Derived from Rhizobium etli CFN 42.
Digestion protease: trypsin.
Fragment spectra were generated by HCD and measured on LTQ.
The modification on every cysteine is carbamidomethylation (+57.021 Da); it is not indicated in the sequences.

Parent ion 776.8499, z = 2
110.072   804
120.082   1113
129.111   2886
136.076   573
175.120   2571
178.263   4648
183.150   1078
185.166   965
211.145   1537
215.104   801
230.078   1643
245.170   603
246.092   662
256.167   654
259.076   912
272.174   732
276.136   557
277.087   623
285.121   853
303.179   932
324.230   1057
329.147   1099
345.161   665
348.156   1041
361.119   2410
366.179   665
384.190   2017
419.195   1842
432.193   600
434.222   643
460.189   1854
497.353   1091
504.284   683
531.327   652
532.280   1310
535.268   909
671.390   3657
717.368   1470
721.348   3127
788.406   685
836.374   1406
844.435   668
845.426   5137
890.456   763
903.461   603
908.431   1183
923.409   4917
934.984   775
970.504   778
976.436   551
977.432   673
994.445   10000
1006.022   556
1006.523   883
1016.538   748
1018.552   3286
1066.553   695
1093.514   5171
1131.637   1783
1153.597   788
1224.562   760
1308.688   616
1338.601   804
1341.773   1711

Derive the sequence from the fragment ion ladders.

At charge 2+, a precursor m/z of 776.8499 gives a neutral mass of 1551.685 Da.

y ladder (C-terminus first), start = water + proton (19.018):
y1 175.120: +156.102 = R
y2 303.179: +128.059 = Q
y3 434.222: +131.043 = M
y4 535.268: +101.046 = T
y5 721.348: +186.080 = W
y6 836.374: +115.026 = D
y7 923.409: +87.035 = S
y8 994.445: +71.036 = A
y9 1093.514: +99.069 = V
y10 1224.562: +131.048 = M
y? 1338.601: +114.039 = maybe N, or G + G
MH+ - last y ion: 214.09 = a gap that fits D + V (order open)

b series | from N-terminus | start H+ (1.007):
b2 215.104: +214.097 = a gap that fits D + V (order open)
b? 329.147: +114.043 = maybe N, or G + G
b? 460.189: +131.042 = M

These steps get as far as [214.097 Da][114.043 Da]MVASDWTMQR, leaving the gaps open.

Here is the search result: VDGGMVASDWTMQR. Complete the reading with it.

- VD: calculated 214.095, observed 214.097
- GG: calculated 114.043, observed 114.043
Its calculated mass is 1551.681 Da, and the precursor gives 1551.685.

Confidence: very strong
Peak identities: y1 175.120 | b2 215.104 | internal DGG 230.078 | internal GGM 246.092 | y2 303.179 | b4 329.147 | internal GGMV 345.161 | internal DGGM 361.119 | a5 432.193 | y3 434.222 | b5 460.189 | y4 535.268 | y5 721.348 | y6 836.374 | y7 923.409 | y8-H2O 976.436 | y8-H2O 13C 977.432 | y8 994.445 | y9 1093.514 | y10 1224.562 | y12 1338.601